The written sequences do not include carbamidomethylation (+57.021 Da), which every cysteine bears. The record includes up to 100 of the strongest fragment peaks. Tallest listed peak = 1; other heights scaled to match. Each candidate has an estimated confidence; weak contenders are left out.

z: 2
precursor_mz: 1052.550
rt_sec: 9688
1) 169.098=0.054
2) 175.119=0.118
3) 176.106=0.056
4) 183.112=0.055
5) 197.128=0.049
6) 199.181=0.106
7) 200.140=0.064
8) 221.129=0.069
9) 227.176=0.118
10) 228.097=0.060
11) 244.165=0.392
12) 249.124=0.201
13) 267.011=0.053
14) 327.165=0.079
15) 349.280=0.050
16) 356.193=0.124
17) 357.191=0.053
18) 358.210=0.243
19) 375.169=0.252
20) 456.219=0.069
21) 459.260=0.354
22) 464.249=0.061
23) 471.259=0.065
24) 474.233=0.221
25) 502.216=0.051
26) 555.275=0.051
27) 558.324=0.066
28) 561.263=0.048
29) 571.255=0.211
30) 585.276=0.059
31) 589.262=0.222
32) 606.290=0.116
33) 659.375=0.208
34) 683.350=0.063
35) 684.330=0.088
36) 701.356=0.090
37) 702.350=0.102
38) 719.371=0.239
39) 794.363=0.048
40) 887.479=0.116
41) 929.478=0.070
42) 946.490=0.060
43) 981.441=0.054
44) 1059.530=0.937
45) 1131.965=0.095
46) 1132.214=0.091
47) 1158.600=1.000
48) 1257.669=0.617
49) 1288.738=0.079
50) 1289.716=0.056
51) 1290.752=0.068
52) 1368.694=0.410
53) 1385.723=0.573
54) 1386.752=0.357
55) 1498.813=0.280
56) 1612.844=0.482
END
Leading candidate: FTGSVNIQVVGDDLTVTNPK, very strong, 99%
Mods: none; Elemental formula: C92H150N24O32; Monoisotopic mass: 2103.0848 Da; Share of listed intensity explained: 75%; From protein: phosphopyruvate hydratase (ENO1, H0Z098); Position in protein: 356-375; Observed mass: 2103.085 Da; Residues whose order the peaks leave open: F1-T2, G3-V5, G11-D12, D13-L14, P19-K20
Peaks accounted for: 221.129 a2; 244.165 y2; 249.124 b2; 356.193 int NIQ; 358.210 y3; 375.169 b4-H2O; 459.260 y4; 474.233 b5-H2O; 558.324 y5; 589.262 b6-NH3; 606.290 b6; 659.375 y6; 701.356 b7-H2O; 702.350 b7-NH3; 719.371 b7; 887.479 y8; 929.478 b9-NH3; 946.490 b9; 1059.530 y10; 1158.600 y11; 1257.669 y12; 1368.694 y13-NH3; 1385.723 y13; 1498.813 y14; 1612.844 y15

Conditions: The sample originates from Taeniopygia guttata. Experimental condition: run type: fraction series; extract: RIPA buffer protein extract, SDS-PAGE in-gel tryptic digest. The digesting enzyme was trypsin. Instrument used: Q Exactive. Fragmentation used: HCD.